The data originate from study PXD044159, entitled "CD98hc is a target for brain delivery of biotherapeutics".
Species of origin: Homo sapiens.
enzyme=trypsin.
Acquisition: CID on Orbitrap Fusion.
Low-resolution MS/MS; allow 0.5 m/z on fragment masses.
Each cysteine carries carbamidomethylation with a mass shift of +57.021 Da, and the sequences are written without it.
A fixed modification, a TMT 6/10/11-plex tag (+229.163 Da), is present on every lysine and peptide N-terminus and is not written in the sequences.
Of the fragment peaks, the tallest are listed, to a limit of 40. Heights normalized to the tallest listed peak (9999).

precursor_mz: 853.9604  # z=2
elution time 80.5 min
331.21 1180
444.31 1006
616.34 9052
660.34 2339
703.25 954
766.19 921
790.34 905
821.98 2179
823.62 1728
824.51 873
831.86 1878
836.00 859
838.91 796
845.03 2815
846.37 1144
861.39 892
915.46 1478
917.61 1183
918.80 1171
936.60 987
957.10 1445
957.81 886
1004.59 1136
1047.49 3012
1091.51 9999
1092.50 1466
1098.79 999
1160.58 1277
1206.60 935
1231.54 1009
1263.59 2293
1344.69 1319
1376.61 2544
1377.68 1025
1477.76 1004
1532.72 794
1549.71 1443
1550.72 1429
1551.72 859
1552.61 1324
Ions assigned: 660.34 (y6+) | 846.37 (y8+) | 917.61 (y9+) | 1004.59 (y10+) | 1091.51 (y11+) | 1206.60 (y12+) | 1263.59 (y13+) | 1376.61 (y14+) | 331.21 (b1+) | 444.31 (b2+) | 616.34 (b4+) | 703.25 (b5+) | 790.34 (b6+) | 861.39 (b7+) | 1047.49 (b9+) | 1160.58 (b10+) | 1231.54 (b11+) | 1344.69 (b12+) | 1532.72 (b14+) | 845.03 (precursor-H2O++) | 1092.50 (y11+ isotope) | 1377.68 (y14+ isotope)
Best candidate: TLGDSSAGEIALSTR (very high, 99%)
Modifications: only the fixed ones | Elemental formula: C68[13C]4H124N19[15N]O27 | Backbone bonds with an ion: 12 of 14 | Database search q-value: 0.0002 | From protein: Platelet-derived growth factor receptor beta (PDGFRB, P09619) | Species: Homo sapiens | Precursor neutral mass: 1705.906 Da | Residues whose order the peaks leave open: G8-E9, S13-T14